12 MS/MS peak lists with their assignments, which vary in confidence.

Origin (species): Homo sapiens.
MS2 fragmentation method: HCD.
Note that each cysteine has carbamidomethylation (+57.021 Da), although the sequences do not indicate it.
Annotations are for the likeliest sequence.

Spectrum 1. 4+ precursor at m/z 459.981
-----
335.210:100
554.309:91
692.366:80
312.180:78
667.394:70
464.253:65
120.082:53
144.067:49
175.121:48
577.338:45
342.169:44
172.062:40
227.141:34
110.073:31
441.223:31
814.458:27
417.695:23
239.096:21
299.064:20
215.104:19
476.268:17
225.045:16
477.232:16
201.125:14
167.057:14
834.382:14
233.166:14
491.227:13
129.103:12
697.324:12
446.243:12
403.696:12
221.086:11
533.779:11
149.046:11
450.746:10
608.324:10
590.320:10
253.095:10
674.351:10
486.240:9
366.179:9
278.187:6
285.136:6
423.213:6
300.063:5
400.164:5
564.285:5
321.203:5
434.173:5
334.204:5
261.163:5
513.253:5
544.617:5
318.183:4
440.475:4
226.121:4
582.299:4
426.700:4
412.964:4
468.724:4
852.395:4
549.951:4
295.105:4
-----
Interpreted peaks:
554.309	y4
312.180	y2
667.394	y5
120.082	imm(F)
144.067	a1
175.121	y1
172.062	b1
110.073	imm(H)
441.223	y3
814.458	y6
476.268	y7 2+
233.166	int FI-CO
533.779	y8 2+
590.320	y9 2+
253.095	int DH
366.179	int IDH
285.136	int HF
423.213	y3-H2O
400.164	int DHF
334.204	y5 2+
261.163	int FI
513.253	int IDHF
Plausible peptides:
1. [Acetyl]-EEDNKIDHFILEHR (confidence 99%)
Neutral mass: 1835.895 Da

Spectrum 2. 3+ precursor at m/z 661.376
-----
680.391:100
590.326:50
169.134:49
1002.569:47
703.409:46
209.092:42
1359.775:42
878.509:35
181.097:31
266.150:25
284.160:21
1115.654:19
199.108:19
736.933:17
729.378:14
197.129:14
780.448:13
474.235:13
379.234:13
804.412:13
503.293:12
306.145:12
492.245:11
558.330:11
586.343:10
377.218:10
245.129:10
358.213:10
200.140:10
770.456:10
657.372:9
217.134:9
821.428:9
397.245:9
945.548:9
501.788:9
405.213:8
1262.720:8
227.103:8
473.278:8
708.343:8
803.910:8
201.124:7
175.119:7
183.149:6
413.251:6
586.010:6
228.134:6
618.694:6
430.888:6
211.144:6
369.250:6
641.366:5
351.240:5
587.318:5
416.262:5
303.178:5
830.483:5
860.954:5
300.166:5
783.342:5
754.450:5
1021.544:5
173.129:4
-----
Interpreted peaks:
680.391	y12 2+
1002.569	y9
1359.775	y12
878.509	y16 2+
1115.654	y10
736.933	y13 2+
780.448	y14 2+
558.330	y10 2+
586.343	y16 3+ M+1
945.548	y8
501.788	y9 2+
1262.720	y11
473.278	y8 2+
586.010	y16 3+
Plausible peptides:
1. EPPVSLPFLGKLSSLQ[Deamidated]RI (confidence 60%)
2. something unlisted (confidence 40%)
Neutral mass: 1981.106 Da

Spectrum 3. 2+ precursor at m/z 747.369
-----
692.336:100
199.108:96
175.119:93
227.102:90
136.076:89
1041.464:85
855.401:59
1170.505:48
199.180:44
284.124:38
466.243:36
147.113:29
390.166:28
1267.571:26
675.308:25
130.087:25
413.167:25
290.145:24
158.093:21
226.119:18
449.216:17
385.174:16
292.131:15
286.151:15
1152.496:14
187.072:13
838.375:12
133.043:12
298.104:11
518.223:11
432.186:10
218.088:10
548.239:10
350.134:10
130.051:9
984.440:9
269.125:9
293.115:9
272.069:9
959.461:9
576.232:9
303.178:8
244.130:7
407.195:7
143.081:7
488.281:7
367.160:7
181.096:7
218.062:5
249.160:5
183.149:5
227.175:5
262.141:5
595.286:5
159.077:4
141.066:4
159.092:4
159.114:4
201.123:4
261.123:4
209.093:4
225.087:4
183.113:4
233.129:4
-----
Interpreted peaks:
692.336	y5
199.108	int PQ[Deamidated]-CO
175.119	y1
227.102	int PQ[Deamidated]
136.076	imm(Y)
1041.464	y8
855.401	y6
1170.505	y9
199.180	a2
284.124	int PQ[Deamidated]G
466.243	y3
390.166	int EYP
1267.571	y10
675.308	y5-NH3
413.167	int PQ[Deamidated]GE
158.093	y1-NH3
449.216	y3-NH3
292.131	int YQ
286.151	y2-NH3
1152.496	y9-H2O
187.072	int Q[Deamidated]G
838.375	y6-NH3
518.223	int PEYQ
350.134	int GEY
984.440	y7
293.115	int EY
576.232	int PQ[Deamidated]GEY
303.178	y2
227.175	b2
595.286	y4
159.077	int Q[Deamidated]G-CO
261.123	int YP
233.129	int YP-CO
Plausible peptides:
1. ILPQ[Deamidated]GEYPEYQR (confidence 99%)
Neutral mass: 1492.723 Da

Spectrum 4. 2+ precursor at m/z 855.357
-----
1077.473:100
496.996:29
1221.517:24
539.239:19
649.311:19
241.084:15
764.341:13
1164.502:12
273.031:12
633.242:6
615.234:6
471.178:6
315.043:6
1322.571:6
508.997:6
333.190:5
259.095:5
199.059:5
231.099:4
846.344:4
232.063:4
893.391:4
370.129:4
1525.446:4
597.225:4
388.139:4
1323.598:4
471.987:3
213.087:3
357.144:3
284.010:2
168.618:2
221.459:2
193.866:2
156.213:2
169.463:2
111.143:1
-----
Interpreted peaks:
1077.473	y10
1221.517	y12
539.239	y10 2+
649.311	y6
241.084	b2-H2O
764.341	y7
1164.502	y11
633.242	b6
615.234	b6-H2O
471.178	b4-H2O
1322.571	y13
333.190	y3
259.095	b2
231.099	a2
846.344	p-H2O 2+
893.391	y8
370.129	b3-H2O
388.139	b3
Plausible peptides:
1. EEETGSPSEDGMQSAR (confidence 99%)
Neutral mass: 1708.699 Da

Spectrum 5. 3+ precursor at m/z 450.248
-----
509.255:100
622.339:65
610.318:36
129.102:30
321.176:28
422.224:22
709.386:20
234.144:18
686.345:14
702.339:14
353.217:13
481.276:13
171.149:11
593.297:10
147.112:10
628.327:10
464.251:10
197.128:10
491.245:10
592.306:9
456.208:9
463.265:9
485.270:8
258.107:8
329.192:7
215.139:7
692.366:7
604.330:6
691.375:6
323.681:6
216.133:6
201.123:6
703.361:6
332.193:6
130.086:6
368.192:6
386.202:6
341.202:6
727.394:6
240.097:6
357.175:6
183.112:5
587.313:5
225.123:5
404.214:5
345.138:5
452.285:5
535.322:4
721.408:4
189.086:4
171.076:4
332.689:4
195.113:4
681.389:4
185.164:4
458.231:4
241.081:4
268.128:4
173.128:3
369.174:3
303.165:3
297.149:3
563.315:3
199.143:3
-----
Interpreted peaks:
509.255	y5
622.339	y6
610.318	b5-H2O
129.102	y1-H2O
321.176	y3
422.224	y4
709.386	b6-H2O
234.144	y2
353.217	b3-H2O
481.276	b4-H2O
593.297	b11-NH3 2+
147.112	y1
628.327	b5
491.245	y5-H2O
485.270	int KQEV
258.107	int QE
215.139	a2
604.330	y6-H2O
216.133	y2-H2O
201.123	int IS
130.086	y1-NH3
368.192	int KQE-H2O
386.202	int KQE
727.394	b6
240.097	int QE-H2O
357.175	int QEV
183.112	int IS-H2O
225.123	b2-H2O
404.214	y4-H2O
721.408	y7
189.086	int ST
171.076	int ST-H2O
173.128	int IS-CO
303.165	y3-H2O
Plausible peptides:
1. ELKQEVISTSSK (confidence 99%)
Neutral mass: 1347.722 Da

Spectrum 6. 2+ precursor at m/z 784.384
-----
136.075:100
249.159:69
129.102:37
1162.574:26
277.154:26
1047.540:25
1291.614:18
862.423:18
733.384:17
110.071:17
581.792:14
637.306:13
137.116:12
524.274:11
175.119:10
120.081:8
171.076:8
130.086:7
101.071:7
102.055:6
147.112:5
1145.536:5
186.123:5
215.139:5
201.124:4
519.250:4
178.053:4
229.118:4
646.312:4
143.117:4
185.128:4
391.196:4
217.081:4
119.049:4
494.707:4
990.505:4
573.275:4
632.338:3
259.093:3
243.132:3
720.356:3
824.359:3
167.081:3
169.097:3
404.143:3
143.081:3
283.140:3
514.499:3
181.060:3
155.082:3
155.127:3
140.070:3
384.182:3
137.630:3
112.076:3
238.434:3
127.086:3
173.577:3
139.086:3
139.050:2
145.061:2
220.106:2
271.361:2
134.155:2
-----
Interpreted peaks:
136.075	imm(Y)
249.159	a2
1162.574	y10
277.154	b2
1047.540	y9
1291.614	y11
862.423	y7
733.384	y6
581.792	y10 2+
637.306	y11-H2O 2+
524.274	y9 2+
101.071	imm(Q)
102.055	imm(E)
1145.536	y10-NH3
186.123	int GK
215.139	int TL
519.250	y4
646.312	y11 2+
391.196	y3
217.081	y2-H2O
990.505	y8
573.275	y10-NH3 2+
632.338	y5
243.132	int LE
Plausible peptides:
1. YLEN[Deamidated]GKETLQRTD (confidence 99%)
Neutral mass: 1566.753 Da

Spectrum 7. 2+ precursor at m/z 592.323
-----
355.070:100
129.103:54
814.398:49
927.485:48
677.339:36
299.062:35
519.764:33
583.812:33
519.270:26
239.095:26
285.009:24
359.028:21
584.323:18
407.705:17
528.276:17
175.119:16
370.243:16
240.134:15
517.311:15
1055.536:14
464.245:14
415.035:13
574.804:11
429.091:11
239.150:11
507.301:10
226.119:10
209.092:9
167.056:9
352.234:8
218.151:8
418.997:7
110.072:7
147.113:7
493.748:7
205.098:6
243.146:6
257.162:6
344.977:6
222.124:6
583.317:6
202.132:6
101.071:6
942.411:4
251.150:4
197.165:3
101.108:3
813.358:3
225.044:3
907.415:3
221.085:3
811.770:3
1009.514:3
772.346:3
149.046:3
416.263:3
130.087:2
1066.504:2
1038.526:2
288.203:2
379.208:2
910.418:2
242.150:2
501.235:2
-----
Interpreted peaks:
814.398	y7
927.485	y8
677.339	y6
519.764	y9-NH3 2+
583.812	p-NH3 2+
519.270	y9-H2O 2+
407.705	y7 2+
528.276	y9 2+
175.119	y1
370.243	b3
240.134	b2-NH3
517.311	y5
1055.536	y9
464.245	y8 2+
239.150	b2-H2O
507.301	b4
352.234	b3-H2O
110.072	imm(H)
257.162	b2
583.317	p-H2O 2+
101.071	imm(Q)
251.150	int LH
101.108	a1
1009.514	b9
416.263	y4
1038.526	y9-NH3
288.203	y2
379.208	int QLH
242.150	int QL
Plausible peptides:
1. KQLHCTGALR (confidence 99%)
Neutral mass: 1182.631 Da

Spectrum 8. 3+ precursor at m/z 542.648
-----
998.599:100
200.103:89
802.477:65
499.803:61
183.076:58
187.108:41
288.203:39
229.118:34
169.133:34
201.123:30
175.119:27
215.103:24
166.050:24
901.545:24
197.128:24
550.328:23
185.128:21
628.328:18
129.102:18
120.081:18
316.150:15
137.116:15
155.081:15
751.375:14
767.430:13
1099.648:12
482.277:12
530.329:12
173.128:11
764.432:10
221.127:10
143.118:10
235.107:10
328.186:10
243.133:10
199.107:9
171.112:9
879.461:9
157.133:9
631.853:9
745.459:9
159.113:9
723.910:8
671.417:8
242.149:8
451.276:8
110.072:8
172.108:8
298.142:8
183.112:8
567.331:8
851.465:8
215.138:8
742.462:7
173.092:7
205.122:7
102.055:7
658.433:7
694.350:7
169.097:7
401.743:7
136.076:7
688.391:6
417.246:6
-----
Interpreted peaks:
998.599	y9
802.477	y7
499.803	y9 2+
288.203	y2
175.119	y1
901.545	y8
550.328	y10 2+
316.150	int DVT
1099.648	y10
530.329	y4
328.186	int IDV
745.459	y6
451.276	y8 2+
298.142	int DVT-H2O
102.055	imm(E)
401.743	y7 2+
417.246	y3
Plausible peptides:
1. [Carbamyl]-RIDVTPVGSKLEIR (confidence 99%)
Neutral mass: 1624.922 Da

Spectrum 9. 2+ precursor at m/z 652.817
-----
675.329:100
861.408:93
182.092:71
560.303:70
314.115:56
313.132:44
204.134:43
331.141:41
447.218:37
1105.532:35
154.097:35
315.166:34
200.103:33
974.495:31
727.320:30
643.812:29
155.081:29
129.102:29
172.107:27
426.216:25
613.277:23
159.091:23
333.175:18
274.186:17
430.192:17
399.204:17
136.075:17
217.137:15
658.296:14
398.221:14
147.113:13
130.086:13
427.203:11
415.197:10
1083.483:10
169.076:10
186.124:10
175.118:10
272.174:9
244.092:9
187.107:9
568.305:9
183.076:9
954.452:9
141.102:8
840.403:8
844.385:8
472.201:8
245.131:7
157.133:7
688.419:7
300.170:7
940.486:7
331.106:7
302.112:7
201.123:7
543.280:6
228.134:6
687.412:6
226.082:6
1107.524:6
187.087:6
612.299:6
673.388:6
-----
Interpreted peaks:
675.329	y6
861.408	y7
182.092	b2-H2O
560.303	y5
314.115	b3-NH3
313.132	b3-H2O
204.134	y2
331.141	b3
447.218	y4
1105.532	y9
315.166	y3-H2O
200.103	b2
974.495	y8
727.320	b6-H2O
643.812	p-H2O 2+
129.102	y1-H2O
172.107	a2
426.216	b4-H2O
613.277	b5-NH3
159.091	imm(W)
333.175	y3
430.192	y4-NH3
217.137	int ML-CO
147.113	y1
130.086	y1-NH3
427.203	b4-NH3
415.197	int LWD
1083.483	b9-H2O
186.124	y2-H2O
272.174	int LW-CO
244.092	int NE
187.107	y2-NH3
183.076	b2-NH3
954.452	b8-H2O
840.403	b7-H2O
844.385	y7-NH3
472.201	int DLNE
245.131	int ML
300.170	int LW
302.112	int WD
543.280	y5-NH3
228.134	int LN
226.082	int NE-H2O
612.299	b5-H2O
Plausible peptides:
1. QAMLWDLNEGK (confidence 99%)
Neutral mass: 1303.619 Da

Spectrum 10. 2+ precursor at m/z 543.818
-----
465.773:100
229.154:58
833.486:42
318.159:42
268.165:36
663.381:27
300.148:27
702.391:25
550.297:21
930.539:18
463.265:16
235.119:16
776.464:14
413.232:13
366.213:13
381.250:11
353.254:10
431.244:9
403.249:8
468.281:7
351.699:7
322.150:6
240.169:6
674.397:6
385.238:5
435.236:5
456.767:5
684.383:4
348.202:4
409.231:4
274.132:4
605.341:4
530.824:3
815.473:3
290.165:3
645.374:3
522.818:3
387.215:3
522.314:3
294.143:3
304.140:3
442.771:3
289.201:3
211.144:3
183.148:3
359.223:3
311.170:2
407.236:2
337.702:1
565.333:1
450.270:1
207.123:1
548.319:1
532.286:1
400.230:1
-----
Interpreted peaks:
465.773	y9 2+
229.154	y2
833.486	y8
268.165	int PGL
663.381	y6
550.297	y5
930.539	y9
463.265	y4
235.119	int PH
776.464	y7
366.213	y3
381.250	int PGLL
468.281	int PGLLS
322.150	int SPH
435.236	int LSPH
456.767	y9-H2O 2+
348.202	y3-H2O
815.473	y8-H2O
645.374	y6-H2O
304.140	int SPH-H2O
211.144	y2-H2O
311.170	b3
565.333	int PGLLSP
207.123	int PH-CO
532.286	y5-H2O
Plausible peptides:
1. [Carbamyl]-IPGLLSPHPL (confidence 99%)
Neutral mass: 1085.621 Da

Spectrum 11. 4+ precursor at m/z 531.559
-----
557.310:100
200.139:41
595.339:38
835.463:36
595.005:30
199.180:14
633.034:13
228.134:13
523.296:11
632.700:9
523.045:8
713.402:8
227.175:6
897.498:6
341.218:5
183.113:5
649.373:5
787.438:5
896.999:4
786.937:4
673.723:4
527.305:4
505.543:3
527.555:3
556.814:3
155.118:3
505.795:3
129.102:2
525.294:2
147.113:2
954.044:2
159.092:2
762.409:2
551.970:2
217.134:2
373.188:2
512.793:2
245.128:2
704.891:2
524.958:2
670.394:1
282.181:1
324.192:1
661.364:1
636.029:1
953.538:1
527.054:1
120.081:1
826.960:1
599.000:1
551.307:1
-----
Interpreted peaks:
557.310	y14 3+
200.139	a2
595.339	y15 3+ M+1
835.463	y14 2+
595.005	y15 3+
199.180	int LL-CO
633.034	y16 3+ M+1
228.134	b2
632.700	y16 3+
713.402	y12 2+
227.175	int LL
341.218	b3
649.373	y11 2+
787.438	y13 2+ M+1
786.937	y13 2+
527.305	p-NH3 4+
527.555	p-NH3 4+ M+1
556.814	y9 2+
129.102	y1-H2O
525.294	y13 3+ M+1
147.113	y1
159.092	imm(W)
762.409	y6
217.134	int PF-CO
373.188	int PFQ
245.128	int PF
704.891	y12-NH3 2+
524.958	y13 3+
670.394	y17 3+
324.192	b3-NH3
527.054	p-H2O 4+
120.081	imm(F)
Plausible peptides:
1. NLLIPFQGKPRPQVTWTK (confidence 99%)
Neutral mass: 2122.207 Da

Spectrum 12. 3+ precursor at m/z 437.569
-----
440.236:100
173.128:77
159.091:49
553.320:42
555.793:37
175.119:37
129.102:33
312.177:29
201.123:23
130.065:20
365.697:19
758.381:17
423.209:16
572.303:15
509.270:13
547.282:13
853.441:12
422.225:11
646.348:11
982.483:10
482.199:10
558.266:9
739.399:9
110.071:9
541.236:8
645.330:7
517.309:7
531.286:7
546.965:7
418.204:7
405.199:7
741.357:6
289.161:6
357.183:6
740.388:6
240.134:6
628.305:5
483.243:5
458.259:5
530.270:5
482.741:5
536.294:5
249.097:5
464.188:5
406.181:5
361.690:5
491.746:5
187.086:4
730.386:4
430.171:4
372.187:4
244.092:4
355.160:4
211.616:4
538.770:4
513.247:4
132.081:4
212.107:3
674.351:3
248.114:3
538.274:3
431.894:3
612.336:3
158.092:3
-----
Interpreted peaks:
440.236	y3
173.128	a2
159.091	imm(W)
553.320	y4
555.793	y8 2+
175.119	y1
312.177	y2
201.123	b2
758.381	b6
423.209	y3-NH3
572.303	b5
547.282	y8-NH3 2+
853.441	y6
422.225	y3-H2O
982.483	y7
558.266	int KENW
739.399	y5
110.071	imm(H)
741.357	b6-NH3
483.243	y7-H2O 2+ M+1
458.259	b4
482.741	y7-H2O 2+
536.294	y4-NH3
361.690	y5-NH3 2+
491.746	y7 2+
730.386	a6
430.171	int ENW
372.187	int KEN
244.092	int EN
212.107	y3-NH3 2+
431.894	p-NH3 3+
612.336	y9 2+
158.092	y1-NH3
Plausible peptides:
1. SLKENWLQHR (confidence 99%)
Neutral mass: 1309.685 Da